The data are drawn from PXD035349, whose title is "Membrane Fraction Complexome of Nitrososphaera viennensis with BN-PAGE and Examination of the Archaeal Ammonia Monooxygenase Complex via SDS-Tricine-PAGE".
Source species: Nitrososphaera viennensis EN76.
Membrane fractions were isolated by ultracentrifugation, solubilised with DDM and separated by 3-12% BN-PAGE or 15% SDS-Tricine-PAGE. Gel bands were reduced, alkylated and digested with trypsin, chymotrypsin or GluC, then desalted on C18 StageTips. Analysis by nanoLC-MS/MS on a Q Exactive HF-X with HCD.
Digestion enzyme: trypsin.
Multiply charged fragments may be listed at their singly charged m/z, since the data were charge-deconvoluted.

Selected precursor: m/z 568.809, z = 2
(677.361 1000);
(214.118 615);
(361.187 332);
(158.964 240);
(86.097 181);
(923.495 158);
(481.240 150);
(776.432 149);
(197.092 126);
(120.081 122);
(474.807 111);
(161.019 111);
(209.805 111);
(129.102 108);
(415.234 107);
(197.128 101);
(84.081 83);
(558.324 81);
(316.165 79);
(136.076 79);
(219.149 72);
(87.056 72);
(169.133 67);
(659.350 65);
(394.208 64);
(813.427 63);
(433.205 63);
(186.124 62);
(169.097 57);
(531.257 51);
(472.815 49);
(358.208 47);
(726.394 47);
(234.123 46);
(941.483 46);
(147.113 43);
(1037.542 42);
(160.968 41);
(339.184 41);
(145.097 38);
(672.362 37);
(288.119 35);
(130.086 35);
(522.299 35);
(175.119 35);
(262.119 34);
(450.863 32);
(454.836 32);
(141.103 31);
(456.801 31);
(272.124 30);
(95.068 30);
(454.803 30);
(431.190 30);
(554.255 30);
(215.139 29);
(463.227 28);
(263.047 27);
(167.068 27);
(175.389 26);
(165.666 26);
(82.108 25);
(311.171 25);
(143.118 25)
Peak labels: y1 +K at 147.11, y3 +GW(+3.99) at 394.21, y4 +S at 481.24, y6 +PV at 677.36, y6^2 at 339.18, y7 +V at 776.43, y8 +F at 923.50, y9 +N at 1037.54, b2 +VN at 214.12, b3 +F at 361.19, y1-18 at 129.10, y1-17 at 130.09, y4-18 at 463.23, y6-18 at 659.35, b2-17 at 197.09, a2 at 186.12, internal-VP-28 at 169.13, internal-VP at 197.13, internal-NF-28 at 234.12, internal-NF at 262.12, internal-PVSGW(+3.99) at 531.26, imm. K-17 at 84.08, imm. N at 87.06, imm. F at 120.08
Proposed sequence: VNFVPVSGW(+3.99)K
Confidence in the match: 0.85
Modified residues: oxidation to kynurenine on W9; Formula: C54H81N13O14; Bonds covered: 7 of 9; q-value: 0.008; Source protein: Elongation factor 1-alpha (ef1a, A0A060HQ54); Residues: 188-197